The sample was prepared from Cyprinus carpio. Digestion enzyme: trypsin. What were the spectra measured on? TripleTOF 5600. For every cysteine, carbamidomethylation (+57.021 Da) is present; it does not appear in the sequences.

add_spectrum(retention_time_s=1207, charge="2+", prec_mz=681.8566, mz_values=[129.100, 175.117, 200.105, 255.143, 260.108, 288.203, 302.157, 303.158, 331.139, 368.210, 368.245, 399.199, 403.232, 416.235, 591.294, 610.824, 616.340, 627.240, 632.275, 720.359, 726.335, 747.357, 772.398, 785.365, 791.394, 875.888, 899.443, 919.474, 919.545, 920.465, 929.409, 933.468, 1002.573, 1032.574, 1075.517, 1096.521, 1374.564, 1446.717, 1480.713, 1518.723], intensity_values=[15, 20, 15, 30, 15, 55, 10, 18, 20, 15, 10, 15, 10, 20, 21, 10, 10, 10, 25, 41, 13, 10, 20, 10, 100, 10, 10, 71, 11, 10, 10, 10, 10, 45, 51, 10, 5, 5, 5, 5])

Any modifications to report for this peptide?
No, there is none to report.

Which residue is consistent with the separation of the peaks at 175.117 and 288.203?
The gap amounts to 113.086; the matching residue is leucine or isoleucine (L/I) at residue mass 113.084.

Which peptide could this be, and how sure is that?
AAGMLKAESTDIR
Conf.: 0.99

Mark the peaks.
791.394 [y7]; 919.474 [y8]; 288.203 [y2]; 1075.517 [b11]; 1032.574 [y9]; 720.359 [y6]; 175.117 [y1]; 331.139 [b4]; 772.398 [b8]; 200.105 [b3]; 260.108 [internal AGM]; 610.824 [y11(2+)]; 302.157 [internal GML]; 403.232 [y3]

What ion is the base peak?
m/z 791.394 represents y7, namely the last 7 residues (AESTDIR), charge 1+.